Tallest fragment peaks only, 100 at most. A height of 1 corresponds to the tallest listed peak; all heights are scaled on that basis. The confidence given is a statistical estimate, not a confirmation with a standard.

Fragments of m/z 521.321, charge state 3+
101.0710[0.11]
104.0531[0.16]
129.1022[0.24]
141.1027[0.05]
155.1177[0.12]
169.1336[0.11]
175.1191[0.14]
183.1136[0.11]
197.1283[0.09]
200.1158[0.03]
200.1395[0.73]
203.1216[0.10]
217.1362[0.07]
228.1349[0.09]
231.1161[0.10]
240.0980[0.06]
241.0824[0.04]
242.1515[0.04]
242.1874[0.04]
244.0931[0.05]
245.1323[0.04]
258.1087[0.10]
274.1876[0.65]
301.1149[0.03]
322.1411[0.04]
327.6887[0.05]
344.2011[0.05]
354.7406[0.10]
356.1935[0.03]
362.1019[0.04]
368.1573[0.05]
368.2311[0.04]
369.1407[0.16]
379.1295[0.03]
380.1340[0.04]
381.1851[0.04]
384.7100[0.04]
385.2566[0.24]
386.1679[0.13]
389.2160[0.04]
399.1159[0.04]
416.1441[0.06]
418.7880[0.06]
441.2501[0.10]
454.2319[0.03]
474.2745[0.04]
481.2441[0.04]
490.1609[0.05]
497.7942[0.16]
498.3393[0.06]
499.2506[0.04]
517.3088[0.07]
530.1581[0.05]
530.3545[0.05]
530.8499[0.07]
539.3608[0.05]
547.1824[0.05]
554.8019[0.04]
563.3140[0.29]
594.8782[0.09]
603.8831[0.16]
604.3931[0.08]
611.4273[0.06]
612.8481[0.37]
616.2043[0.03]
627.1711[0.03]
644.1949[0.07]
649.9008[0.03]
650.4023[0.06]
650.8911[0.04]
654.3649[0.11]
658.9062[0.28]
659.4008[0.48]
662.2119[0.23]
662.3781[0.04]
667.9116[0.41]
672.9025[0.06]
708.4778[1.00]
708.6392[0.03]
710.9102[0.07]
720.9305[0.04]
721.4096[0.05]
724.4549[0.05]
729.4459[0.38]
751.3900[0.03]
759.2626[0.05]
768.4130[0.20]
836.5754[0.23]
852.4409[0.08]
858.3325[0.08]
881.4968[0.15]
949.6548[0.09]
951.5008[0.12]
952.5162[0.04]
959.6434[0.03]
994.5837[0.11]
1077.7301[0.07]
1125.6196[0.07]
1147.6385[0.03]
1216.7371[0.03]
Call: NIQEQIKPLLPLR - 0.99
Modified residues: none; Chemical formula: C71H124N20O19; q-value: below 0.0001; Protein match: Uncharacterized protein (Celly_2654, F0R9X6); Protein positions: 116-128; Protein's organism: Cellulophaga lytica; Order taken from the database: P11-L12
Ions assigned: [(175.1191, "y(1)"), (385.2566, "y(3)"), (498.3393, "y(4)"), (611.4273, "y(5)"), (708.4778, "y(6)"), (354.7406, "y(6)^2"), (836.5754, "y(7)"), (418.7880, "y(7)^2"), (949.6548, "y(8)"), (539.3608, "y(9)^2"), (603.8831, "y(10)^2"), (667.9116, "y(11)^2"), (724.4549, "y(12)^2"), (228.1349, "b(2)"), (356.1935, "b(3)"), (368.2311, "y(3)-NH3"), (530.8499, "y(9)-NH3^2"), (594.8782, "y(10)-H2O^2"), (658.9062, "y(11)-H2O^2"), (659.4008, "y(11)-NH3^2"), (200.1395, "a(2)"), (368.1573, "internal QEQ-H2O"), (386.1679, "internal QEQ"), (499.2506, "internal IQEQ"), (101.0710, "imm Q")]
Probable co-eluting peptide: MDDQGDPVVMLLNHKDVR/4 at m/z 521.26, with y(2) 274.1876, b(3) 362.1019, y(3) 389.2160, b(4) 490.1609, y(4) 517.3088, b(5) 547.1824, y(5) 654.3649, b(6) 662.2119, b(7) 759.2626, y(6) 768.4130, b(8) 858.3325, y(7) 881.4968, y(8) 994.5837, y(9) 1125.6196

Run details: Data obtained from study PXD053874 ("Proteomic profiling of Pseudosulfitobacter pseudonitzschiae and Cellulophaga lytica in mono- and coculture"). Species listed for the study: Cellulophaga lytica and Pseudosulfitobacter pseudonitzschiae. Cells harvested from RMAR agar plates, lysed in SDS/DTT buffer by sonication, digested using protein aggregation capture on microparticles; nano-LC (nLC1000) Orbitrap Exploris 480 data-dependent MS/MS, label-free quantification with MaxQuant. Experimental condition: material: cells from agar colonies; medium: RMAR agar (1.2% agar). Digested with trypsin. Instrument = Orbitrap Exploris 480; fragmentation = HCD.